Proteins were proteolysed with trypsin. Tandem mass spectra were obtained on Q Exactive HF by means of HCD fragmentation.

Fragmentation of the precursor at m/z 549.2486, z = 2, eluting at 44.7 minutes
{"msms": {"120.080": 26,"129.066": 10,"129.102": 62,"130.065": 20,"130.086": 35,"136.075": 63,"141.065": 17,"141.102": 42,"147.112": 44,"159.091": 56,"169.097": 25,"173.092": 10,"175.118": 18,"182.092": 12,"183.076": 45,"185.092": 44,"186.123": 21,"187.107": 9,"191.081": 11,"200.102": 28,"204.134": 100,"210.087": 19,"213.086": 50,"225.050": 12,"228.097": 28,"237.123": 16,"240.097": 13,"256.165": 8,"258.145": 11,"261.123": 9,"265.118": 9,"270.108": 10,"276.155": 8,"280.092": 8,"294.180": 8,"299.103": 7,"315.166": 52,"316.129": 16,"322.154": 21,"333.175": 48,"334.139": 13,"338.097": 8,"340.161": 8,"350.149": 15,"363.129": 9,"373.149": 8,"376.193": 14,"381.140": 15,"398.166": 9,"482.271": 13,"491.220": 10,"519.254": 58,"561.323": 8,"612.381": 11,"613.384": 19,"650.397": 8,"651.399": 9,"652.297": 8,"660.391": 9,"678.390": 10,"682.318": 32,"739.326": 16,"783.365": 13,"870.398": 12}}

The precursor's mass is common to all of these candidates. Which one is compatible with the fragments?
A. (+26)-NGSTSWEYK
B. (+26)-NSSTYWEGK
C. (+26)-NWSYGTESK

The answer is B.

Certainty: 0.90
Interpreted peaks: 147.11 is y1; 204.13 is y2; 333.18 is y3; 519.25 is y4; 682.32 is y5; 783.37 is y6; 870.40 is y7; 141.07 is b1; 228.10 is b2; 129.10 is y1-H2O; 130.09 is y1-NH3; 186.12 is y2-H2O; 187.11 is y2-NH3; 315.17 is y3-H2O; 210.09 is b2-H2O; 398.17 is b4-H2O; 200.10 is a2; 237.12 is int(TY-CO); 265.12 is int(TY); 316.13 is int(WE); 322.15 is int(YW-CO); 350.15 is int(YW); 373.15 is int(WEG); 136.08 is Imm-Y; 159.09 is Imm-W